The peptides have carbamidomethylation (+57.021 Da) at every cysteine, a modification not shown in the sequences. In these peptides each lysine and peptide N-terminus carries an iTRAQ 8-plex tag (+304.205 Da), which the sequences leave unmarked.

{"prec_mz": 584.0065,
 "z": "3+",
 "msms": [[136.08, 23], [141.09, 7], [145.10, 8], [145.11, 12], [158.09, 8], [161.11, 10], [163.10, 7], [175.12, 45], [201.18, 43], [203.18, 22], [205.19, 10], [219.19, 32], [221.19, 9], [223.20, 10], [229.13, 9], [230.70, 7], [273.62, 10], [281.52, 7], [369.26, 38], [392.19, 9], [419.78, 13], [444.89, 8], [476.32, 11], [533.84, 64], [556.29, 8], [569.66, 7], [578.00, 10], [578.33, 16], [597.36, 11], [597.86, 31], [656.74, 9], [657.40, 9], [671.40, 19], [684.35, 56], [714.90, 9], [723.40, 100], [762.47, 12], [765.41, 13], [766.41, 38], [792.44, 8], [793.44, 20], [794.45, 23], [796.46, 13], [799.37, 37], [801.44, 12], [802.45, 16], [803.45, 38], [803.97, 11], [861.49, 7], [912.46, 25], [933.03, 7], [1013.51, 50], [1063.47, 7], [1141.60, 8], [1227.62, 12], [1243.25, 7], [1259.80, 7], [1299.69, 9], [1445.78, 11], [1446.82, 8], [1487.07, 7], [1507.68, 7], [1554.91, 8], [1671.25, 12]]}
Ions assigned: 136.08 -> immonium Y, 158.09 -> y1-NH3, 175.12 -> y1, 229.13 -> y2-NH3, 369.26 -> b1 2+, 392.19 -> y3-NH3, 419.78 -> b2 2+, 476.32 -> b3 2+, 533.84 -> b4 2+, 556.29 -> y4, 578.00 -> prec-H2O 3+, 578.33 -> prec-NH3 3+, 597.86 -> b5 2+, 671.40 -> b6 2+, 684.35 -> y5, 799.37 -> y6, 912.46 -> y7, 1013.51 -> y8
Putative IDs: {"KTLDQFYAR": "high, 99%"}
Error: -3.3 ppm
Cleavages seen: 7 of 8

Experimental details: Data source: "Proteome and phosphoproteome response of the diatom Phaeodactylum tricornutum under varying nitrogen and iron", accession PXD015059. The sample derives from Phaeodactylum tricornutum. The sample: material: cells; fraction: fraction 4. Instrument = LTQ Orbitrap Velos.